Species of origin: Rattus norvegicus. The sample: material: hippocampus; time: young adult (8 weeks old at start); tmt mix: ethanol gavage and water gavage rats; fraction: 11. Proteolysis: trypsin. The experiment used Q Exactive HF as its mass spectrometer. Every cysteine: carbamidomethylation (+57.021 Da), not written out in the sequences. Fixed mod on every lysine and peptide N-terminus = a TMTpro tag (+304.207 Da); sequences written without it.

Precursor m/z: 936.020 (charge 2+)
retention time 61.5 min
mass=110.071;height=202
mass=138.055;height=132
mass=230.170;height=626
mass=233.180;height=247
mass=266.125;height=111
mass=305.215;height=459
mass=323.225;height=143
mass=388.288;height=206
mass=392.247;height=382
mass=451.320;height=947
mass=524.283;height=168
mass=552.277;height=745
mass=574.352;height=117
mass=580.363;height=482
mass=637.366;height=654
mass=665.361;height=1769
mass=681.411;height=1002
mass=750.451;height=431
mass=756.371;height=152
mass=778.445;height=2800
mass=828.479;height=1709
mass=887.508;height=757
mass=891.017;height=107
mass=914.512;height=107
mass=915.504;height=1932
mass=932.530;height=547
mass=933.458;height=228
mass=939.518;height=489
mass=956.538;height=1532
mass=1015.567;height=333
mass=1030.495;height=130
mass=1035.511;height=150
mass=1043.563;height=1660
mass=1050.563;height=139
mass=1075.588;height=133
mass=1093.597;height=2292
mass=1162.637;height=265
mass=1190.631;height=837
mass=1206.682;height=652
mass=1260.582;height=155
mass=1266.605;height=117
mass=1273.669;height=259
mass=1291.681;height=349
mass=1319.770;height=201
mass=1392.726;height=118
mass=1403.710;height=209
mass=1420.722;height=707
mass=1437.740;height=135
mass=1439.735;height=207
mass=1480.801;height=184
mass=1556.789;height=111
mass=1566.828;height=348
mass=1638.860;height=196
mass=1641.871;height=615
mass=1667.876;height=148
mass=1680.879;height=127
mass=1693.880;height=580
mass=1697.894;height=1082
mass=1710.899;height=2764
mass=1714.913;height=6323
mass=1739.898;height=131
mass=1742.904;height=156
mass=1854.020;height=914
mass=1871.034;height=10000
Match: SCLLHQFTEK
Assignment confidence: high, 99%
Modifications: only the fixed ones
Formula: C71[13C]14H137N17[15N]4O23S
Theoretical neutral mass: 1870.0268 Da
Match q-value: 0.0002
Protein's organism: Rattus norvegicus
Stretches of unproven order: none
Assigned peaks:
p: 1871.03
b4: 778.45
y6: 1093.60
b5: 915.50
b3: 665.36
y4: 828.48
b6: 1043.56
y5: 956.54
y3: 681.41
y1: 451.32
b7: 1190.63
a5: 887.51
b2: 552.28
b9: 1420.72
a3: 637.37
y7: 1206.68
y5-NH3: 939.52
y2: 580.36
cleaved tag: 305.22
a4: 750.45
b1: 392.25
b8: 1291.68
a6: 1015.57
a7: 1162.64
b8-H2O: 1273.67
imm H: 110.07
y8: 1319.77
a2: 524.28
y6-H2O: 1075.59
a9: 1392.73
int HQ: 266.13